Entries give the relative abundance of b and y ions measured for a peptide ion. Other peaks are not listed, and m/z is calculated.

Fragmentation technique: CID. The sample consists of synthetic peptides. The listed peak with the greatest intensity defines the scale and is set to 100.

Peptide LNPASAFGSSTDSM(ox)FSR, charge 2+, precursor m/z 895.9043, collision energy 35
396.224 1 b4
409.219 2 y3
483.256 1 b5
554.293 4 b6
556.255 2 y4
643.287 7 y5
701.362 7 b7
758.314 9 y6
782.341 100 y15^2
839.362 3 y16^2
845.415 3 b9
859.361 10 y7
932.447 1 b10
946.393 10 y8
1033.426 11 y9
1090.447 28 y10
1148.522 4 b12
1235.554 1 b13
1237.515 22 y11
1308.552 6 y12
1382.589 2 b14
1395.584 7 y13
1466.622 1 y14
1529.658 1 b15
1563.674 2 y15
1616.690 1 b16

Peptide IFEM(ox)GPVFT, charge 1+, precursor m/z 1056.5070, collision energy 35
463.255 6 y4
520.277 9 y5
537.238 5 b4
594.259 5 b5
667.312 14 y6
691.312 1 b6
790.380 33 b7
796.355 13 y7
937.449 100 b8
943.423 3 y8

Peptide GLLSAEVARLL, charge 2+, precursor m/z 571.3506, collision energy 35
171.113 1 b2
245.186 26 y2
284.197 5 b3
371.229 6 b4
401.287 41 y3
442.266 10 b5
449.261 100 b9^2
472.324 33 y4
486.298 13 y9^2
505.803 91 b10^2
542.840 6 y10^2
670.377 18 b7
700.435 27 y6
741.414 22 b8
771.472 11 y7
858.504 19 y8
897.515 62 b9
971.588 2 y9
1010.599 21 b10

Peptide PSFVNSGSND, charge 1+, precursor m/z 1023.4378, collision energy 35
332.160 6 b3
431.229 9 b4
479.173 9 y5
545.272 63 b5
593.216 100 y6
632.304 21 b6
689.325 12 b7
692.285 32 y7
776.357 29 b8
839.353 44 y8
890.400 72 b9

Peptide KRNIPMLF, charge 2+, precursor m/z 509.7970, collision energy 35
166.086 3 y1
256.669 1 b4^2
279.170 13 y2
370.715 14 b6^2
399.246 4 b3
410.211 3 y3
427.257 100 b7^2
445.749 1 y7^2
512.330 1 b4
609.383 3 b5
740.424 20 b6
853.508 7 b7
890.492 2 y7

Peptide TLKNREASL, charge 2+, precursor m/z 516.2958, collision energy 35
215.139 10 b2
219.134 6 y2
290.171 1 y3
343.234 6 b3
371.714 5 b6^2
407.233 12 b7^2
409.230 100 y7^2
419.214 4 y4
450.749 30 b8^2
457.277 4 b4
465.772 19 y8^2
575.315 8 y5
613.378 4 b5
689.358 50 y6
742.421 5 b6
813.458 10 b7
817.453 45 y7
900.490 1 b8

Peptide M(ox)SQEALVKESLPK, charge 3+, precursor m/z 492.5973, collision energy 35
235.075 13 b2
244.166 13 y2
351.213 35 y6^2
357.250 9 y3
400.747 26 y7^2
444.282 26 y4
457.289 26 y8^2
557.329 43 y10^2
560.271 9 b10^2
573.324 22 y5
616.813 9 b11^2
621.359 100 y11^2
665.340 83 b12^2
676.297 4 b6
701.419 9 y6
800.488 4 y7

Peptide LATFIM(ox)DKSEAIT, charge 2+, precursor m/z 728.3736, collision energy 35
233.150 2 y2
286.176 1 b3
433.229 1 y4
520.261 1 y5
546.329 5 b5
576.784 10 b10^2
612.302 100 b11^2
636.313 2 y11^2
668.844 80 b12^2
693.364 4 b6
763.383 2 y7
808.391 2 b7
910.419 4 y8
936.486 2 b8
1023.503 3 y9
1152.561 6 b10
1223.598 33 b11

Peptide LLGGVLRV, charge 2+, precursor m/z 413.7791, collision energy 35
227.175 39 b2
274.187 2 y2
284.197 3 b3
341.218 4 b4
355.240 10 b7^2
357.237 2 y7^2
387.271 14 y3
440.287 10 b5
486.340 2 y4
543.361 4 y5
553.371 2 b6
600.383 100 y6
709.472 2 b7
713.467 3 y7

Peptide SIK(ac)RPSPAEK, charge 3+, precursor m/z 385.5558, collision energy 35
147.113 1 y1
174.100 1 y3^2
201.123 7 b2
264.169 1 b4^2
356.211 4 b6^2
371.229 1 b3
392.719 3 y7^2
440.256 2 b8^2
444.245 2 y4
477.772 100 y8^2
504.777 3 b9^2
534.314 2 y9^2
628.330 1 y6

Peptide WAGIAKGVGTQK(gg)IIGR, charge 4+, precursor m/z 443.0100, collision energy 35
175.119 2 y1
229.658 11 y4^2
232.140 17 y2
258.124 13 b2
314.184 2 b6^2
315.145 2 b3
329.530 1 y8^3
342.695 1 b7^2
345.224 47 y3
350.727 11 y5^2
381.560 2 y10^3
392.229 2 b8^2
414.756 16 y6^2
420.740 8 b9^2
428.229 4 b4
447.937 1 y12^3
458.309 31 y4
465.280 2 y7^2
471.264 3 b10^2
475.605 9 b13^3
485.632 6 y13^3
493.791 6 y8^2
499.266 30 b5
504.639 100 y14^3
513.300 4 b14^3
528.318 64 y15^3
532.307 4 b15^3
535.293 13 b11^2
543.325 4 y9^2
571.836 8 y10^2
627.361 2 b6
635.883 1 y11^2
656.362 3 b12^2
671.402 3 y12^2
700.446 5 y5
712.904 1 b13^2

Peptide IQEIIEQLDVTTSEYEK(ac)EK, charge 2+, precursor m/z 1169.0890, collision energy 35
371.193 8 b3
446.261 8 y3
484.277 10 b4
575.304 6 y4
597.361 12 b5
726.403 12 b6
738.367 20 y5
742.362 14 y12^2
806.391 1 y13^2
854.462 16 b7
867.409 20 y6
870.912 2 y14^2
927.454 5 y15^2
954.441 38 y7
967.546 28 b8
1031.515 3 b17^2
1048.518 6 y17^2
1055.489 49 y8
1082.573 18 b9
1096.036 7 b18^2
1112.547 6 y18^2
1156.537 100 y9
1181.641 19 b10
1255.605 32 y10
1282.689 10 b11
1370.632 79 y11
1383.737 8 b12
1470.769 4 b13
1483.716 28 y12
1599.811 3 b14
1611.775 16 y13
1740.817 30 y14
1762.875 5 b15
1853.901 12 y15
1891.917 6 b16
1966.986 3 y16

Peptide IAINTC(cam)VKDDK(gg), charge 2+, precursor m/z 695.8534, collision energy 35
261.156 23 y1
298.213 7 b3
376.183 19 y2
412.255 8 b4
450.752 1 b8^2
490.229 7 y7^2
491.210 14 y3
508.266 1 b9^2
513.303 6 b5
547.251 20 y8^2
565.779 8 b10^2
603.793 100 y9^2
619.305 52 y4
639.311 37 y10^2
673.334 14 b6
718.373 28 y5
772.402 10 b7
878.404 42 y6
900.497 6 b8
979.451 49 y7
1015.524 23 b9
1093.494 54 y8
1130.551 36 b10
1206.578 11 y9
1277.615 2 y10

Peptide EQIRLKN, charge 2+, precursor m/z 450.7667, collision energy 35
133.061 17 y1
258.108 17 b2
384.740 100 b6^2
386.245 50 y6^2
530.341 33 y4
640.378 17 b5
643.425 50 y5
768.473 67 b6